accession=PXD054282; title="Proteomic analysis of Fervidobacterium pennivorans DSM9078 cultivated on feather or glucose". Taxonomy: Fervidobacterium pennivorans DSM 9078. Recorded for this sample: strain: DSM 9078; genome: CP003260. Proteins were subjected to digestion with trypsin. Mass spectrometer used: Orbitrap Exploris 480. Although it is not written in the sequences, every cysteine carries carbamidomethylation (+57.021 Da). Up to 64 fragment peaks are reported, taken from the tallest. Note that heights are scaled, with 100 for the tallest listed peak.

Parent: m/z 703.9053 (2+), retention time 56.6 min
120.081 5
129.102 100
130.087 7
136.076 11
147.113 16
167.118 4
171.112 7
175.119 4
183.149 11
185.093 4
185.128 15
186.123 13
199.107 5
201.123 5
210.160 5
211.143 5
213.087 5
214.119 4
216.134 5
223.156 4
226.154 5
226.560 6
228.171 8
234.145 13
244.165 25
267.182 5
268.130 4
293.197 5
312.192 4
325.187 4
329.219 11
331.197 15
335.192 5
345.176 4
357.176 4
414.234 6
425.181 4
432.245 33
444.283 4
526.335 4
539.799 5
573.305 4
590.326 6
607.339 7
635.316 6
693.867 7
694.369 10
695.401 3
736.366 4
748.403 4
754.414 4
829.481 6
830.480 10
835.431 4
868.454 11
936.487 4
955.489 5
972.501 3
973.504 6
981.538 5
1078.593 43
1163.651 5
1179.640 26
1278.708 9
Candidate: KVTPINFYISPK (99%)
Monoisotopic mass: 1405.7969 Da
Precursor mass error: -0.6 ppm
Intensity explained: 63%
Backbone bonds with an ion: 11 of 11
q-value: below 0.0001
Observed mass: 1405.796 Da
Interpreted peaks: imm F = 120.081 | y1-H2O = 129.102 | y1-NH3 = 130.087 | imm Y = 136.076 | y1 = 147.113 | internal TP-CO = 171.112 | internal SP = 185.093 | internal TP = 199.107 | internal VT = 201.123 | b2-H2O = 210.160 | b2-NH3 = 211.143 | y2-H2O = 226.154 | b2 = 228.171 | y2 = 244.165 | b3-NH3 = 312.192 | internal PIN = 325.187 | b3 = 329.219 | y3 = 331.197 | internal NFY = 425.181 | y4 = 444.283 | y9++ = 539.799 | y10++ = 590.326 | y5 = 607.339 | internal PINFY = 635.316 | internal PINFYI = 748.403 | y6 = 754.414 | y7 = 868.454 | y8 = 981.538 | y9 = 1078.593 | b10 = 1163.651 | y10 = 1179.640 | y11 = 1278.708